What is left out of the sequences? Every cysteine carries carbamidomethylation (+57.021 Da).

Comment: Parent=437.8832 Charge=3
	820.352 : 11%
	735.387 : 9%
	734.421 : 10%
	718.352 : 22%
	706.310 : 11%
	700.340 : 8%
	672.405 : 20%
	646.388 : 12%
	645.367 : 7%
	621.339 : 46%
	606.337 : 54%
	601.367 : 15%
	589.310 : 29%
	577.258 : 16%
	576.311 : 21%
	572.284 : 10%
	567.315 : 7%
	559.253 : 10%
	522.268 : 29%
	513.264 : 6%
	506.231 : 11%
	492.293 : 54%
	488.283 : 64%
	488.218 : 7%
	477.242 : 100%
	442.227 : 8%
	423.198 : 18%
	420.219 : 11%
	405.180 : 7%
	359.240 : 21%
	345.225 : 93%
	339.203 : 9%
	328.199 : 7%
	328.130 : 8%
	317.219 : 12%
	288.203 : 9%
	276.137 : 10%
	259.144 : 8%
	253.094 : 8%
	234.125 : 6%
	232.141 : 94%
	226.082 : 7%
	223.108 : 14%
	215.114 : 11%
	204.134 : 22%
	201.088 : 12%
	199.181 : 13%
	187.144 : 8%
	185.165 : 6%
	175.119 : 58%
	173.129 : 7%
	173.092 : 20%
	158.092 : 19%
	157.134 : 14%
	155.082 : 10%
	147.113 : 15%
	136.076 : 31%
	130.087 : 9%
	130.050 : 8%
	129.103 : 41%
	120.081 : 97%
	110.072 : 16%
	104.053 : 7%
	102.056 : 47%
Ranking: {"M[Oxidation]KETAENFLGR": "98%"}
Formula: C55H90N16O19S
Calculated monoisotopic mass: 1310.6289 Da
Precursor mass error: -0.8 ppm
Cleavages seen: 9 of 10
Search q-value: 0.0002
From protein: Heat shock 70 kDa protein, mitochondrial, putative (Tb06.4F7.750, Q585X3)
Location: 148-158
Measured neutral mass: 1310.628 Da
Residues whose order the peaks leave open: M1-K2
Fragment ions:
	820.352 : 11% = b7
	735.387 : 9% = y6
	734.421 : 10% = ?
	718.352 : 22% = y6-NH3
	706.310 : 11% = b6
	700.340 : 8% = ?
	672.405 : 20% = ?
	646.388 : 12% = ?
	645.367 : 7% = ?
	621.339 : 46% = ?
	606.337 : 54% = y5
	601.367 : 15% = ?
	589.310 : 29% = y5-NH3
	577.258 : 16% = ?
	576.311 : 21% = ?
	572.284 : 10% = ?
	567.315 : 7% = ?
	559.253 : 10% = b5-H2O
	522.268 : 29% = ?
	513.264 : 6% = b5-CH4SO
	506.231 : 11% = b4
	492.293 : 54% = y4
	488.283 : 64% = ?
	488.218 : 7% = b4-H2O
	477.242 : 100% = ?
	442.227 : 8% = b4-CH4SO
	423.198 : 18% = ?
	420.219 : 11% = ?
	405.180 : 7% = b3
	359.240 : 21% = ?
	345.225 : 93% = y3
	339.203 : 9% = ?
	328.199 : 7% = y3-NH3
	328.130 : 8% = ?
	317.219 : 12% = ?
	288.203 : 9% = ?
	276.137 : 10% = b2
	259.144 : 8% = ?
	253.094 : 8% = ?
	234.125 : 6% = ?
	232.141 : 94% = y2
	226.082 : 7% = ?
	223.108 : 14% = ?
	215.114 : 11% = y2-NH3
	204.134 : 22% = ?
	201.088 : 12% = internal AE
	199.181 : 13% = ?
	187.144 : 8% = ?
	185.165 : 6% = ?
	175.119 : 58% = y1
	173.129 : 7% = ?
	173.092 : 20% = internal TA
	158.092 : 19% = y1-NH3
	157.134 : 14% = ?
	155.082 : 10% = internal TA-H2O
	147.113 : 15% = ?
	136.076 : 31% = ?
	130.087 : 9% = ?
	130.050 : 8% = ?
	129.103 : 41% = ?
	120.081 : 97% = immonium F
	110.072 : 16% = ?
	104.053 : 7% = immonium M
	102.056 : 47% = immonium E

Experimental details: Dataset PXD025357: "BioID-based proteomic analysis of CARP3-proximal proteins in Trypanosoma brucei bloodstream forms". Sample species: Trypanosoma brucei. Conditions of this sample: material: cells; time: bloodstream form. The peptides result from digestion with trypsin. Source instrument: Q Exactive. Fragment peaks have been charge-reduced to 1+ wherever their charge could be determined.